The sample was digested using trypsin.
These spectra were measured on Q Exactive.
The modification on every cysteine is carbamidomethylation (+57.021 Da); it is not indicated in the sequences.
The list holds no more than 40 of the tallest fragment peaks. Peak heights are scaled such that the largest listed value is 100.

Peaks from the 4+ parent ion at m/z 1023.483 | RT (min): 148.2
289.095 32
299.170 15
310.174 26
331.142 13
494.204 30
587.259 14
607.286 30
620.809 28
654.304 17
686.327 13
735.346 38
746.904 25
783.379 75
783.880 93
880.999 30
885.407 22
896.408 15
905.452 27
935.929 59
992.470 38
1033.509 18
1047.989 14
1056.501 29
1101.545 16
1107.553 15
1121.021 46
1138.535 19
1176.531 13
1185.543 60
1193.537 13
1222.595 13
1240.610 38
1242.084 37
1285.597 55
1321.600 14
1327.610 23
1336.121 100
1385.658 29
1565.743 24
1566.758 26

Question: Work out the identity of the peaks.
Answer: 289.095 (QC internal); 299.170 (LQG internal); 310.174 (y2); 331.142 (AMQ internal); 494.204 (b4); 607.286 (b5); 654.304 (y5); 735.346 (b6); 885.407 (y14^2); 896.408 (y7); 905.452 (b8); 935.929 (y15^2); 992.470 (y16^2); 1033.509 (b9); 1047.989 (y17-17^2); 1056.501 (y17^2); 1121.021 (y18^2); 1138.535 (y9); 1185.543 (y19^2); 1193.537 (b10); 1242.084 (y20^2); 1285.597 (y21^2); 1321.600 (b11); 1327.610 (y22-17^2); 1336.121 (y22^2); 1385.658 (y23^2)

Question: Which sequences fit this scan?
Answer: YAMQLQGLQCQVTSLEEQLTCLRSDIENQSQEYK - 99%

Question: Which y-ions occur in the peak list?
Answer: y2, y5, y7, y9, y14, y15, y16, y17, y18, y19, y20, y21, y22 and y23.